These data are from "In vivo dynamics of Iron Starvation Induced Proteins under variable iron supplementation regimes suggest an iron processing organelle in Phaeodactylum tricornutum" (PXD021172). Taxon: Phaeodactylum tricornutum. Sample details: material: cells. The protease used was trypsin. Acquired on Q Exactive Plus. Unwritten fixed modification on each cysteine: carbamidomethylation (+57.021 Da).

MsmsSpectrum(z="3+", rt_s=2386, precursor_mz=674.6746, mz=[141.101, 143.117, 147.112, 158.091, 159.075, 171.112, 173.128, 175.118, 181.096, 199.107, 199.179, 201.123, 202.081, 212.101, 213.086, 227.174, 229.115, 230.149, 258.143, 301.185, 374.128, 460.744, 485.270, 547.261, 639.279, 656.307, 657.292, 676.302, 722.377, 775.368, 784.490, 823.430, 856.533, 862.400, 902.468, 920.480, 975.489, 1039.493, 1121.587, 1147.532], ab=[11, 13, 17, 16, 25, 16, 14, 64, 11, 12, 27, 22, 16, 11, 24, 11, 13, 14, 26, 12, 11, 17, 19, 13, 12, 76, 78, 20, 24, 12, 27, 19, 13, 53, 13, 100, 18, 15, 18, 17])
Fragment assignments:
158.09 y1-NH3
159.08 b2
175.12 y1
230.15 a3
258.14 b3
460.74 y8++
722.38 y6
823.43 y7
902.47 y8-H2O
920.48 y8
Hits:
1. SAVATAQESSAVPTSSPLYR (confidence 90%)
Mods: none
Formula: C86H140N24O32
Monoisotopic mass: 2021.0065 Da
Mass error: -2.3 ppm
Explained intensity: 33%
Backbone bonds with an ion: 6 of 19
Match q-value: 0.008
Protein: Uncharacterized protein (PTTT1_LOCUS22232, A0A8J9X4N8)
Order not shown by the fragments: S1-A2, A4-V12, S15-Y19